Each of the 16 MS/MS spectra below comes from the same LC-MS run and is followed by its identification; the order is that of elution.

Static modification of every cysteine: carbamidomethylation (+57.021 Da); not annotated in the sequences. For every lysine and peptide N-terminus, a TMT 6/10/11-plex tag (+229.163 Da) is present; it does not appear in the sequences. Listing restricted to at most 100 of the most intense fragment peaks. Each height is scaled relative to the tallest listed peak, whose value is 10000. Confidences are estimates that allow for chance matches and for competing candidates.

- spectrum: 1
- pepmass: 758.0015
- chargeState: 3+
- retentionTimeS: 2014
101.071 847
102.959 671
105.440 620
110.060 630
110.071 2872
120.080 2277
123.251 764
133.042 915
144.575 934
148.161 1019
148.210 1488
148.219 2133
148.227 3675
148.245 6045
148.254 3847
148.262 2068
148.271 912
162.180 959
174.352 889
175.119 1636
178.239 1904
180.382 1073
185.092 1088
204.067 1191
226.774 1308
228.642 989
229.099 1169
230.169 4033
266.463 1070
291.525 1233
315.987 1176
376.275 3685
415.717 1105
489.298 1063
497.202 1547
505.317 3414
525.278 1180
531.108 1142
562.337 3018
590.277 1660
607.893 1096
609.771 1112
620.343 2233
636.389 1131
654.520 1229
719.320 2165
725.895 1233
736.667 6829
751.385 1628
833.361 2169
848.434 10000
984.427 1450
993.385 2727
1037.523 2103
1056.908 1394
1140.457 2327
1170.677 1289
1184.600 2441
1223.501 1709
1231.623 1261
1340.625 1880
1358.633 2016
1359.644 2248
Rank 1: CAEENCFM[+15.9949]HPMDEK
How sure: 99%
Elemental formula: C88[13C]8H148N22[15N]2O31S4
Precursor mass error: -0.3 ppm
From protein: Complement C3 (C3, A0ABI8ASK7)
Residues: 1591-1604
Peak labels: {"Imm-H": 110.07, "Imm-F": 120.08, "Imm-C(cam)": 133.04, "whole tag": 230.17, "y1": 376.28, "y5-H2O^2": 415.72, "y2": 505.32, "b3": 590.28, "y3": 620.34, "b4": 719.32, "p-CH4SO^3": 736.67, "y4": 751.39, "b5": 833.36, "y5": 848.43, "b6": 993.39, "b7": 1140.46, "b8-CH4SO": 1223.50}

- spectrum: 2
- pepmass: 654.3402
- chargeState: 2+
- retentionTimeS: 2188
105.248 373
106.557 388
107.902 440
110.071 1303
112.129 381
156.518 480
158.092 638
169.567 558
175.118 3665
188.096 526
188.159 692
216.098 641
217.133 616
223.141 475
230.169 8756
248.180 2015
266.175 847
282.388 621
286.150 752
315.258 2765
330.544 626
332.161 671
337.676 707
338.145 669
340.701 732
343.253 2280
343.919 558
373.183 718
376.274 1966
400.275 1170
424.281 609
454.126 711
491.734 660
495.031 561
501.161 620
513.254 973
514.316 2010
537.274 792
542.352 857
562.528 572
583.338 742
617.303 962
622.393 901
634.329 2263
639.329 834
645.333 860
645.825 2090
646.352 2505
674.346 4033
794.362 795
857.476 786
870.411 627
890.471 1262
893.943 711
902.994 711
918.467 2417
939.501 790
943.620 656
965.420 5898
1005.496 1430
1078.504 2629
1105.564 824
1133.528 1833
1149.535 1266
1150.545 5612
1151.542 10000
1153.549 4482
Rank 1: IGNCPFSQR
How sure: 99%
Elemental formula: C53[13C]4H91N16[15N]O16S
Precursor mass error: +0.3 ppm
Peak labels: {"y1-NH3": 158.09, "y1": 175.12, "whole tag": 230.17, "y2-NH3": 286.15, "a1": 315.26, "int(PFS)": 332.16, "b1": 343.25, "y3-NH3": 373.18, "b2": 400.28, "b3": 514.32, "y4": 537.27, "y5-NH3": 617.30, "y5": 634.33, "p-H2O^2": 645.33, "p-NH3^2": 645.83, "a4": 646.35, "b4": 674.35, "y6": 794.36, "a6": 890.47, "b6": 918.47, "y8": 965.42, "b7": 1005.50}

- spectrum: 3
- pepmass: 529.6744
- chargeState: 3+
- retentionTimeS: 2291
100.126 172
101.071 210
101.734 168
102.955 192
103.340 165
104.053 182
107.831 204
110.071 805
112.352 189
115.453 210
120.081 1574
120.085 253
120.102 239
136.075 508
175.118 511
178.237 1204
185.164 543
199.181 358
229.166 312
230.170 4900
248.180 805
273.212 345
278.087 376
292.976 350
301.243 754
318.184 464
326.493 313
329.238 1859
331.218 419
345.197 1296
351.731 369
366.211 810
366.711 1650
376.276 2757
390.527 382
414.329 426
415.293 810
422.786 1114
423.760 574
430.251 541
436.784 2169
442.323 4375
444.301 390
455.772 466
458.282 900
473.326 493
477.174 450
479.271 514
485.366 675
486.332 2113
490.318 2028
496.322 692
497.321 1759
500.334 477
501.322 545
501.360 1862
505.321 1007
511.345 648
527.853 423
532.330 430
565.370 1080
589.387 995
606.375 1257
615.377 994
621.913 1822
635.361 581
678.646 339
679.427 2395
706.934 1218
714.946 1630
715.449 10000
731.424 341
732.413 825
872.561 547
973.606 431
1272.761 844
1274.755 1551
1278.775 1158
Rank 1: DIGKPIEK
How sure: 95%
Elemental formula: C64[13C]12H130N13[15N]3O19
Precursor mass error: +0.1 ppm
From protein: HTH cro/C1-type domain-containing protein (A0ABI8AI28)
Residues: 336-343
Peak labels: {"whole tag": 230.17, "b1": 345.20, "y1": 376.28, "b4^2": 436.78, "b2": 458.28, "y2": 505.32, "y5-H2O^2": 527.85, "y6^2": 565.37, "b7^2": 606.38, "y7^2": 621.91, "y4": 715.45, "b4": 872.56}

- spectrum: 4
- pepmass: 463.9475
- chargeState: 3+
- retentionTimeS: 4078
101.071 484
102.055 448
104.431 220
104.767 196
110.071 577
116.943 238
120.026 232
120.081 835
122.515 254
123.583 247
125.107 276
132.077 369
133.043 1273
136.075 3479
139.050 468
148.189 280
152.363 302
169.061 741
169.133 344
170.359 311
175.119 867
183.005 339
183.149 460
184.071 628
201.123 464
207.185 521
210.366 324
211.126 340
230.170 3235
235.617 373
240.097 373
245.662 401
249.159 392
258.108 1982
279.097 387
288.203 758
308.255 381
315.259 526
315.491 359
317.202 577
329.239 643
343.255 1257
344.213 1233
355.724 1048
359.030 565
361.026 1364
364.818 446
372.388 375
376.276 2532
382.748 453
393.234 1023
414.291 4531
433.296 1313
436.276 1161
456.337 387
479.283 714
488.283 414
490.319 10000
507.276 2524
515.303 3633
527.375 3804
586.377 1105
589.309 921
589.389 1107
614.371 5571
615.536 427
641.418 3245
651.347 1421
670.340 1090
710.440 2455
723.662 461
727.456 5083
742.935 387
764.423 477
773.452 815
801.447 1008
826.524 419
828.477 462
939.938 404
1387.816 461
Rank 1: LALNCVGGK
How sure: 99%
Elemental formula: C55[13C]8H110N14[15N]2O16S
Precursor mass error: -0.6 ppm
From protein: Enoyl-[acyl-carrier-protein] reductase, mitochondrial (MECR, A0ABI8A2T1)
Residues: 259-267
Peak labels: {"Imm-C(cam)": 133.04, "whole tag": 230.17, "y3^2": 245.66, "a1": 315.26, "b1": 343.26, "y1": 376.28, "b2": 414.29, "y2": 433.30, "y3": 490.32, "b3": 527.38, "y4": 589.39, "b4": 641.42, "a5": 773.45, "b5": 801.45}

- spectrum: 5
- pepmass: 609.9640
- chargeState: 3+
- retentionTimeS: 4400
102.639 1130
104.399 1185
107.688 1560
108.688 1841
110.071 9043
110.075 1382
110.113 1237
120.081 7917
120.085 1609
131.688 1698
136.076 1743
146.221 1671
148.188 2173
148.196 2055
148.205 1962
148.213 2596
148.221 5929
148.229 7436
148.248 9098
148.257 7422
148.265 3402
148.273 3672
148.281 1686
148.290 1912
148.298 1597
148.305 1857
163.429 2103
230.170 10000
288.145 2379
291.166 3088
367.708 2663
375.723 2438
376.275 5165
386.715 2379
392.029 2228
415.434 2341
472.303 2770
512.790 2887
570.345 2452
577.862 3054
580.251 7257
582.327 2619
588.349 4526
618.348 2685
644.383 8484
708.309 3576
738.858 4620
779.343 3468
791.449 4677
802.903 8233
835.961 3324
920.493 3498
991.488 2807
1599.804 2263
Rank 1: LTAEFEEAQSSACR
How sure: 90%
Elemental formula: C73[13C]4H123N20[15N]O28S
Precursor mass error: +1.6 ppm
From protein: Ribosome receptor lysine/proline rich domain-containing protein (RRBP1, A0ABI7VW53)
Residues: 1403-1416
Peak labels: {"Imm-F": 120.08, "whole tag": 230.17, "y5": 580.25, "b4": 644.38, "y6": 708.31, "y7": 779.34, "b5": 791.45, "b6": 920.49}

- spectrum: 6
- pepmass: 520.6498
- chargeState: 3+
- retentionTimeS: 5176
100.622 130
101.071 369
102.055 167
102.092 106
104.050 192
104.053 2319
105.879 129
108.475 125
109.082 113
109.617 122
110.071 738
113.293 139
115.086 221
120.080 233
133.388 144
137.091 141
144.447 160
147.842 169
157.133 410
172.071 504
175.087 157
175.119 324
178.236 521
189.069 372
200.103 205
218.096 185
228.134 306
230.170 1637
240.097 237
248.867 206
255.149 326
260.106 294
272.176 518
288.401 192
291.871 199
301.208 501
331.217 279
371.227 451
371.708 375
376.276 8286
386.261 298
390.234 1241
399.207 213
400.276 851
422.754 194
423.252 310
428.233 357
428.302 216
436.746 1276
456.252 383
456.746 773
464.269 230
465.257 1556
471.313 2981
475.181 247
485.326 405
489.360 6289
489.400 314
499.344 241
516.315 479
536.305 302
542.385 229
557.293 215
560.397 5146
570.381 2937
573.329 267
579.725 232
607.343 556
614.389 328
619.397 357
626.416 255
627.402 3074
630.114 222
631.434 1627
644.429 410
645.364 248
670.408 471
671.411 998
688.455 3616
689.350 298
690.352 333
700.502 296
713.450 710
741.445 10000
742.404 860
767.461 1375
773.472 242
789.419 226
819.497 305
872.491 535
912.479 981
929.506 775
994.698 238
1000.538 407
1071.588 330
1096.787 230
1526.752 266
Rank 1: LQQAACVALK
How sure: 99%
Elemental formula: C63[13C]8H124N16[15N]2O18S
Precursor mass error: +0.3 ppm
From protein: FAM65 N-terminal domain-containing protein (RIPOR3, A0ABI7ZMT2)
Residues: 875-884
Peak labels: {"Imm-Q": 101.07, "int(QA)": 200.10, "whole tag": 230.17, "int(CV)": 260.11, "y1": 376.28, "b2": 471.31, "y2": 489.36, "y3-H2O": 542.39, "y3": 560.40, "b4": 670.41, "a5": 713.45, "b5": 741.45, "y5": 819.50, "b7": 1000.54, "b8": 1071.59}

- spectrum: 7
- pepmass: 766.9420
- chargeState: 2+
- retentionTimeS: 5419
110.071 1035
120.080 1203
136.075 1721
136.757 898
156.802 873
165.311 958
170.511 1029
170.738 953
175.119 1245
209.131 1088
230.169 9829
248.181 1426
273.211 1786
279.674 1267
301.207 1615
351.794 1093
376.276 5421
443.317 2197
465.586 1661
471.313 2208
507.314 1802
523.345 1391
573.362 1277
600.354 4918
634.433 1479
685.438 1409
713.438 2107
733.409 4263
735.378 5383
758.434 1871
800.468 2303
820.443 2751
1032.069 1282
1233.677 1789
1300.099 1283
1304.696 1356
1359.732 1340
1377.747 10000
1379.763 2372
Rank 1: AGLELSPEMK
How sure: 99%
Elemental formula: C62[13C]8H119N13[15N]2O20S
Precursor mass error: +0.6 ppm
From protein: Calbindin (CALB1, A0ABI7YN78)
Residues: 50-59
Peak labels: {"whole tag": 230.17, "a1": 273.21, "b1": 301.21, "y1": 376.28, "a3": 443.32, "b3": 471.31, "y2": 507.31, "b4": 600.35, "a5": 685.44, "b5": 713.44, "y4": 733.41, "p-NH3^2": 758.43, "b6": 800.47, "y5": 820.44}

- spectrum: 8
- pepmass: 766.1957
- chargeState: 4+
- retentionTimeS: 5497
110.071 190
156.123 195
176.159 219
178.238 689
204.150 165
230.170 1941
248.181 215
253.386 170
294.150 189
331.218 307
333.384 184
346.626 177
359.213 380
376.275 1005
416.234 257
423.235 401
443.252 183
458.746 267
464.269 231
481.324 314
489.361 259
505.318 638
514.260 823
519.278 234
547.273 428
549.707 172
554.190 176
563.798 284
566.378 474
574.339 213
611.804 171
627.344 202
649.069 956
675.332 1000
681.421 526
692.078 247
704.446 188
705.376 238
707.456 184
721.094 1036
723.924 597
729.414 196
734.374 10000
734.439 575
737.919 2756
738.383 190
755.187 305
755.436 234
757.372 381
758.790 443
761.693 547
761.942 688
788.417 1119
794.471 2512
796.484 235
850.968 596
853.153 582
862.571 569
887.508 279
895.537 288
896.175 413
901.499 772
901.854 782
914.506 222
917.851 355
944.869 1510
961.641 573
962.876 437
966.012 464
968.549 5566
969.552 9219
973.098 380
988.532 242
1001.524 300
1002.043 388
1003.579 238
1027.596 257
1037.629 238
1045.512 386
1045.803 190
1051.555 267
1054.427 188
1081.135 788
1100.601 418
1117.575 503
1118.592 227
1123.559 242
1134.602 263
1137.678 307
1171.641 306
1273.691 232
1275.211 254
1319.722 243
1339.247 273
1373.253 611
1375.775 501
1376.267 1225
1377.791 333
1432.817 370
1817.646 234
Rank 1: EGMQLISEKPETEAVVKEK
How sure: 99%
Elemental formula: C124[13C]16H237N27[15N]4O41S
Precursor mass error: -0.5 ppm
From protein: Spectrin beta chain (SPTBN1, A0ABI7VQT8)
Residues: 1336-1354
Peak labels: {"whole tag": 230.17, "a1": 331.22, "b1": 359.21, "y1": 376.28, "b2": 416.23, "int(LISE)": 443.25, "y4^2": 481.32, "y2": 505.32, "a3": 519.28, "b3": 547.27, "y6^2": 566.38, "int(SEK)": 574.34, "y11^3": 649.07, "b4": 675.33, "y8^2": 681.42, "y12^3": 692.08, "y13^3": 721.09, "b9^2": 737.92, "y14^3": 758.79, "p-H2O^4": 761.69, "p-NH3^4": 761.94, "b5": 788.42, "y10^2": 794.47, "y15^3": 796.48, "b11^2": 850.97, "b17^3": 853.15, "y3": 862.57, "b18^3": 896.18, "b6": 901.50, "y18^3": 901.85, "y4": 961.64, "b13^2": 966.01, "y11^2": 973.10, "b7": 988.53, "b14^2": 1001.52, "y12^2": 1037.63, "y13^2": 1081.14, "b16^2": 1100.60, "b8": 1117.58, "y14^2": 1137.68}

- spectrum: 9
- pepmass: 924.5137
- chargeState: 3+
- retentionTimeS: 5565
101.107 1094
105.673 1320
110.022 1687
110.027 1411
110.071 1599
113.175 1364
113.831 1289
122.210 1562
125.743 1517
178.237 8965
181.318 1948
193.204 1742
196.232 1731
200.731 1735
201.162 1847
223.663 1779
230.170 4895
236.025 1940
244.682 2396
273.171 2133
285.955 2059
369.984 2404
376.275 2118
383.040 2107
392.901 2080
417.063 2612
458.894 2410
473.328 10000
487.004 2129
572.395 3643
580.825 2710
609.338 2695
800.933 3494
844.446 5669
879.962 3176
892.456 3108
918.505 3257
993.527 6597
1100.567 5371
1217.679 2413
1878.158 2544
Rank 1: GSGGEWKGPQASSALNVDVPK
How sure: 90%
Elemental formula: C114[13C]12H202N29[15N]3O37
Precursor mass error: -1.1 ppm
From protein: AHNAK nucleoprotein (AHNAK, A0ABI8ARF9)
Residues: 5513-5533
Peak labels: {"whole tag": 230.17, "y1": 376.28, "y2": 473.33, "y3": 572.40, "b7^2": 580.83, "b8^2": 609.34, "b12^2": 800.93, "b13^2": 844.45, "b14^2": 879.96, "p-H2O^3": 918.51, "b16^2": 993.53, "b18^2": 1100.57, "b8": 1217.68}

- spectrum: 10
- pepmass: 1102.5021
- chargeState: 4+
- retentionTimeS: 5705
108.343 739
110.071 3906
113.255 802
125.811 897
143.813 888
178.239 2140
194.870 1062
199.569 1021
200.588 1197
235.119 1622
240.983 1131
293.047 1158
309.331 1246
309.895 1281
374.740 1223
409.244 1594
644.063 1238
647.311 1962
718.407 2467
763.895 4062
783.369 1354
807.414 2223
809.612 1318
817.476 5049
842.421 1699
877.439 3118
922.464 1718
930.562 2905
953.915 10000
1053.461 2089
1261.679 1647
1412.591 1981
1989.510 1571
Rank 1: FQVNVINESHESSAAVDNNTDPPHYEETSFGDETQNR
How sure: 90%
Elemental formula: C183[13C]4H277N52[15N]O71
Precursor mass error: -0.1 ppm
From protein: Solute carrier family 12 member 1 (SLC12A1, A0ABI7XXG8)
Residues: 21-57
Peak labels: {"Imm-H": 110.07, "int(PH)": 235.12, "y5": 647.31, "b4": 718.41, "b11^2": 763.90, "b12^2": 807.41, "b5": 817.48, "b13-NH3^2": 842.42, "b14-H2O^2": 877.44, "b6": 930.56, "y16^2": 953.92, "y9": 1053.46, "y12": 1412.59}

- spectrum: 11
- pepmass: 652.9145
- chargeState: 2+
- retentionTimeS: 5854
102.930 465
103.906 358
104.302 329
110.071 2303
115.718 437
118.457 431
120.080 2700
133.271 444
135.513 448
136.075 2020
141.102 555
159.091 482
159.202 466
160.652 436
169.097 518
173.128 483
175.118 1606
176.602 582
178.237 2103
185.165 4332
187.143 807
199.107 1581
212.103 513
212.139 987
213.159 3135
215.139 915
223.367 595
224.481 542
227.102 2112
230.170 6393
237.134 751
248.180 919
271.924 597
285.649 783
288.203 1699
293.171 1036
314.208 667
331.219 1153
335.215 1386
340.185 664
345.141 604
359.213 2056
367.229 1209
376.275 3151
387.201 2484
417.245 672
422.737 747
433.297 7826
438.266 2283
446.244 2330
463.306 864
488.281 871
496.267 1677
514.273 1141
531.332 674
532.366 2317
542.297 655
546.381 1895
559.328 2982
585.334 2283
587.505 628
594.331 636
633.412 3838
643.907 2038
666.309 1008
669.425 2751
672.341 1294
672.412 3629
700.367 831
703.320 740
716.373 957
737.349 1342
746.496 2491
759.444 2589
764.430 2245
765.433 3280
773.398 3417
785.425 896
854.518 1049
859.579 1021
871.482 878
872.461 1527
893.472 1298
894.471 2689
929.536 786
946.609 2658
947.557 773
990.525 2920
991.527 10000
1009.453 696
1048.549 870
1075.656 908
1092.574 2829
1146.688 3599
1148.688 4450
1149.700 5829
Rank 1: ESLLSIGK
How sure: 99%
Elemental formula: C53[13C]8H107N11[15N]2O17
Precursor mass error: +2.1 ppm
From protein: Protein FAM136A (FAM136A, A0ABI7X973)
Residues: 131-138
Peak labels: {"whole tag": 230.17, "int(SLL)": 314.21, "a1": 331.22, "b1": 359.21, "y1": 376.28, "y2": 433.30, "b2": 446.24, "a3": 531.33, "y3": 546.38, "b3": 559.33, "y4": 633.41, "p-H2O^2": 643.91, "b4": 672.41, "y5": 746.50, "b5": 759.44, "b6-H2O": 854.52, "y6": 859.58, "y7": 946.61}

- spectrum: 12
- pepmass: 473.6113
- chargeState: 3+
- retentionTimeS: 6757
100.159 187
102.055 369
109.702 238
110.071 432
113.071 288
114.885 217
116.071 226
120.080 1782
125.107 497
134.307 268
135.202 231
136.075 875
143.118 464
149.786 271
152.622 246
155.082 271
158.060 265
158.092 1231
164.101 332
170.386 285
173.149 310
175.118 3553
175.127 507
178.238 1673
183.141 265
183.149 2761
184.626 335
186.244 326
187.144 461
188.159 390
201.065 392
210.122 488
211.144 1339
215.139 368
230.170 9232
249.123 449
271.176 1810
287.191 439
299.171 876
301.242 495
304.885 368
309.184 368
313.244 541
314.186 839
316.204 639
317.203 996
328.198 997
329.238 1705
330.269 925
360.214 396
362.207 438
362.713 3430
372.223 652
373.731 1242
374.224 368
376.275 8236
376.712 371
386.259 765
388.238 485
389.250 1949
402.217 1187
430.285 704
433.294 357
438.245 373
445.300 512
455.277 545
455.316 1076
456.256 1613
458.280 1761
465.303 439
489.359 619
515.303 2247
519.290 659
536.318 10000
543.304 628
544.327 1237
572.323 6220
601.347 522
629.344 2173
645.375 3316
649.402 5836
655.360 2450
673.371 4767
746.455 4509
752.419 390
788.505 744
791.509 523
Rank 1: VEGGTPLFTLR
How sure: 99%
Elemental formula: C62[13C]4H108N15[15N]O18
Precursor mass error: -0.8 ppm
From protein: Dihydrolipoyllysine-residue succinyltransferase component of 2-oxoglutarate dehydrogenase complex, mitochondrial (DLST, A0ABI8ACZ6)
Residues: 139-149
Peak labels: {"Imm-E": 102.06, "Imm-F": 120.08, "y1-NH3": 158.09, "y1": 175.12, "int(PL-CO)": 183.15, "int(TL-CO)": 187.14, "int(PL)": 211.14, "int(TL)": 215.14, "whole tag": 230.17, "int(FT)": 249.12, "y2-NH3": 271.18, "a1": 301.24, "b1": 329.24, "int(LFT)": 362.21, "y3-NH3": 372.22, "y6^2": 373.73, "y3": 389.25, "a2": 430.29, "b2": 458.28, "b3": 515.30, "y4-NH3": 519.29, "y4": 536.32, "a4": 544.33, "b4": 572.32, "a5": 645.38, "y5": 649.40, "b5-H2O": 655.36, "b5": 673.37, "y6": 746.46, "b6-H2O": 752.42}

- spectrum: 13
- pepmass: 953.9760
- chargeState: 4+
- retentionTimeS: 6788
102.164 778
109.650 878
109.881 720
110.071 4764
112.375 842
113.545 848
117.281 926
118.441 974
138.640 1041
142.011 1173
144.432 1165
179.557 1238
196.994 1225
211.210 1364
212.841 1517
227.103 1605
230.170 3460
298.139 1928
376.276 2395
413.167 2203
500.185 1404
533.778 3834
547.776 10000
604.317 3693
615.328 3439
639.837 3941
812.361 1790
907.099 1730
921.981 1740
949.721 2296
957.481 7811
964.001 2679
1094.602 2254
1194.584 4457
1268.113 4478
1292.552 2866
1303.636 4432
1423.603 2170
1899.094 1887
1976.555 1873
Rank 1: AAAGDLGGDHLAFSCDVAKECDVQNTFEK
How sure: 90%
Elemental formula: C155[13C]12H261N40[15N]3O54S2
Precursor mass error: -0.1 ppm
From protein: 3-ketoacyl-[acyl-carrier-protein] reductase beta subunit (CBR4, A0ABI7WR85)
Residues: 41-69
Peak labels: {"Imm-H": 110.07, "whole tag": 230.17, "y1": 376.28, "b10^2": 547.78, "b11^2": 604.32, "b5": 615.33, "b12^2": 639.84, "b22^3": 907.10, "p-NH3^4": 949.72, "b9": 957.48, "y12^2": 964.00, "y7": 1094.60, "y16^2": 1194.58, "y17^2": 1268.11, "y18^2": 1303.64}

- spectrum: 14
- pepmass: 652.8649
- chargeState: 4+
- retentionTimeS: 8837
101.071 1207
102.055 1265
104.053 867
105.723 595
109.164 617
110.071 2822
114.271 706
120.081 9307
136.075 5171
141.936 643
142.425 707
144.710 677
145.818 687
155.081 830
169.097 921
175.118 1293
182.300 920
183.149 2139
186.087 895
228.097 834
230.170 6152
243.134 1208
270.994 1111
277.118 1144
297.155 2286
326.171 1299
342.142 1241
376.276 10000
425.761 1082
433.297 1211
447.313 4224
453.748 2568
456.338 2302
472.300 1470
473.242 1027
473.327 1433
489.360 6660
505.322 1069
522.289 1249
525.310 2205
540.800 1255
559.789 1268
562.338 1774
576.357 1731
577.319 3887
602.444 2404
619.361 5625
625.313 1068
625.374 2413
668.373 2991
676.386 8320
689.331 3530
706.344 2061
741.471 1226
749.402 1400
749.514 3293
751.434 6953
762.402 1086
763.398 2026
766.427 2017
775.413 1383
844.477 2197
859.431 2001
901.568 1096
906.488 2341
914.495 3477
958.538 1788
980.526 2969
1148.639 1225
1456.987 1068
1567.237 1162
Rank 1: AFEVPAQASSLNSNDVFILK
How sure: 90%
Elemental formula: C113[13C]8H192N26[15N]2O35
Precursor mass error: -0.3 ppm
From protein: Villin-1 (VIL1, A0ABI7YPH3)
Residues: 530-549
Peak labels: {"Imm-Q": 101.07, "Imm-E": 102.06, "Imm-F": 120.08, "whole tag": 230.17, "int(PAQ)": 297.16, "int(EVP)": 326.17, "y1": 376.28, "int(FEVP)": 473.24, "y2": 489.36, "b3": 577.32, "y3": 602.44, "b4": 676.39, "y4": 749.51, "b6": 844.48}

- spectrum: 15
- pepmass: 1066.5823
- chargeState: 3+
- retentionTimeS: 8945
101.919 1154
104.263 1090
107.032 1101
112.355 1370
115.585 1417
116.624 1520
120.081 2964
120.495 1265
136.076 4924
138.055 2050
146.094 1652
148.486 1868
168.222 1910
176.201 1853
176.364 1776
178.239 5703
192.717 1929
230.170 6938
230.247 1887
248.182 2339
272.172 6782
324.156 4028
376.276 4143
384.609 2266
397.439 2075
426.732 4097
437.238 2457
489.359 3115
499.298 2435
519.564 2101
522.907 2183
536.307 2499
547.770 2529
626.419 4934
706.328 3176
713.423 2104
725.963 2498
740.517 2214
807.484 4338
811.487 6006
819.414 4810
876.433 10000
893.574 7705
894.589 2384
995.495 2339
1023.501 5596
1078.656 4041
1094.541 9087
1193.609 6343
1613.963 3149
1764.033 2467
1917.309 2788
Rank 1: DMETIGFAVYEVPPELVGQPAVHLK
How sure: 99%
Elemental formula: C142[13C]8H235N31[15N]2O41S
Precursor mass error: +0.1 ppm
From protein: Calpain-1 catalytic subunit (IARS1, A0ABI7ZY33)
Residues: 525-549
Peak labels: {"Imm-F": 120.08, "Imm-Y": 136.08, "whole tag": 230.17, "int(PPE)": 324.16, "y1": 376.28, "int(PPEL)": 437.24, "y2": 489.36, "int(PPELV)": 536.31, "y3": 626.42, "b4": 706.33, "y13^2": 807.48, "b5": 819.41, "b6": 876.43, "y6": 893.57, "b7": 1023.50, "y8": 1078.66, "b8": 1094.54, "b9": 1193.61, "y13": 1613.96}

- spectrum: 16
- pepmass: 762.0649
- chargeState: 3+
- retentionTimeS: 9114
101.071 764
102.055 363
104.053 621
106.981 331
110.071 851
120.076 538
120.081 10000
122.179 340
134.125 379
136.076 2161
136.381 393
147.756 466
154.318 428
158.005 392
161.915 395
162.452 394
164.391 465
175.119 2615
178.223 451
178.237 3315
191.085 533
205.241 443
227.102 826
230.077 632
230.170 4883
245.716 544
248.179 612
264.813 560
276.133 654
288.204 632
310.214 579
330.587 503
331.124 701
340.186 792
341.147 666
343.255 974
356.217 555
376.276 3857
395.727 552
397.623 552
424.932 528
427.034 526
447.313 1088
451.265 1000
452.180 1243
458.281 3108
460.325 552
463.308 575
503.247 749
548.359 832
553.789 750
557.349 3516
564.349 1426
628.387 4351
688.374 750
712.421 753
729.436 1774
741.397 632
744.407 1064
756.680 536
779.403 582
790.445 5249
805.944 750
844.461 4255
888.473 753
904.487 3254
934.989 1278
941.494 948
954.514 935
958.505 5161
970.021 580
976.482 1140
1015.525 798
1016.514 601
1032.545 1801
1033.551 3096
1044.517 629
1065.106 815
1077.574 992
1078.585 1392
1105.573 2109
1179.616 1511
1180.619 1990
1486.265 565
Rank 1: LDVATDNFFQNPELYIR
How sure: 99%
Elemental formula: C102[13C]4H159N24[15N]O31
Precursor mass error: -0.4 ppm
From protein: DCN1-like protein (DCUN1D1, A0ABI7YZC9)
Residues: 39-55
Peak labels: {"Imm-Q": 101.07, "Imm-E": 102.06, "Imm-F": 120.08, "Imm-Y": 136.08, "y1": 175.12, "int(PE)": 227.10, "int(DN)": 230.08, "whole tag": 230.17, "int(FQ)": 276.13, "y2": 288.20, "int(TDN)": 331.12, "int(PEL)": 340.19, "int(NPE)": 341.15, "b1": 343.26, "y6^2": 395.73, "y3": 451.27, "b2": 458.28, "int(PELY)": 503.25, "b3": 557.35, "y4": 564.35, "b4": 628.39, "b5": 729.44, "y6": 790.45, "b6": 844.46, "y7": 904.49, "b7": 958.51, "y8-NH3": 1015.53, "y8": 1032.55, "a8": 1077.57, "b8": 1105.57, "y9": 1179.62, "y9 iso1": 1180.62}

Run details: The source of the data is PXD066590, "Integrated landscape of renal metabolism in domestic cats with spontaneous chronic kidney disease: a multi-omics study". organism=Felis catus. Sample conditions: material: kidney medulla. Peptides were generated by digestion with trypsin. Mass spectrometer: Orbitrap Fusion Lumos.